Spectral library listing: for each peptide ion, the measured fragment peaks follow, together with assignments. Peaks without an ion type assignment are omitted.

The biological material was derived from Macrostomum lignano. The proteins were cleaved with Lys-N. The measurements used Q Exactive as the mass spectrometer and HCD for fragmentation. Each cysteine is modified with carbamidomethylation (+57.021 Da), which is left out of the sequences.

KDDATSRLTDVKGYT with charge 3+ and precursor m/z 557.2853
1202.604 / 14 b11; 771.376 / 17 y14^2+; 694.365 / 13 b13^2+;
656.348 / 8 y12^2+; 601.806 / 11 b11^2+; 567.316 / 9 y5;
552.273 / 30 b10^2+; 551.610 / 17 parent-17^3+; 543.758 / 16 b10-17^2+;
468.246 / 11 y4; 322.140 / 13 y3-18; 283.129 / 12 y2;
244.129 / 13 b2; 227.103 / 12 b2-17; 226.119 / 18 b2-18;
136.076 / 100 immonium Y; 120.066 / 18 y1; 102.056 / 18 y1-18;
101.108 / 13 a1
Probability: 0.99